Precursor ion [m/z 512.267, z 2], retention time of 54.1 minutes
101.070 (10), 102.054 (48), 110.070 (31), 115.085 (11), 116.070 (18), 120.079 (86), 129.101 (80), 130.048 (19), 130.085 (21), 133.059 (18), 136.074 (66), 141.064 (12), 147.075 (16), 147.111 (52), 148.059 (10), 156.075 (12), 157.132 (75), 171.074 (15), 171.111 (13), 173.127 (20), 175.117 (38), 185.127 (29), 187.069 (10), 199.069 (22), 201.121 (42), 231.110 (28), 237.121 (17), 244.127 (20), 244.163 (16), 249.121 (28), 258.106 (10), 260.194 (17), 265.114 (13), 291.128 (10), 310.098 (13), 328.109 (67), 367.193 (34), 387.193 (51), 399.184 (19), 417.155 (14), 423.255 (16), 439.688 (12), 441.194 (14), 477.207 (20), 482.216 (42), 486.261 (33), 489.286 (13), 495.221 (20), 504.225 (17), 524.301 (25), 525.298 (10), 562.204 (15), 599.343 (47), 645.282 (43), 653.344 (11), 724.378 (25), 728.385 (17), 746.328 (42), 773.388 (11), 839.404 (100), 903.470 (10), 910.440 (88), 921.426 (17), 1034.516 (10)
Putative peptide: IADAETYLK (confidence 90%)
Modified residues: none
Formula: C46H74N10O16
Share of listed intensity explained: 42%
Cleavages seen: 8 of 8
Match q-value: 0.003
Source protein: Galactoside ABC transporter permease (GXM18_24950, A0ABX6JHY8)
Residues: 93-101
Protein's organism: Blautia producta
Specificity: one end was not made by the enzyme
Residues the ladder does not order: none
Annotated peaks:
839.404  y7
910.440  y8
129.101  y1-H2O
157.132  a2
136.074  immonium Y
147.111  y1
102.054  immonium E
482.216  b5-H2O
746.328  b7-H2O
185.127  b2
724.378  y6
524.301  y4
130.085  y1-NH3
260.194  y2
423.255  y3
417.155  internal DAET
653.344  y5
258.106  internal ADA

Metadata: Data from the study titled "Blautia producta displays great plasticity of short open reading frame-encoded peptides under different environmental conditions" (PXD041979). The sample derives from Blautia producta ATCC 27340 = DSM 2950. Sample conditions: strain: DSM 2950; genome: CP039126; material: cells; time: exponential phase; medium: YCFA; extract: low-molecular-weight fraction, basic depletion (ACN/TEAB). Protein digestion was performed with trypsin. The spectra were recorded with HCD fragmentation.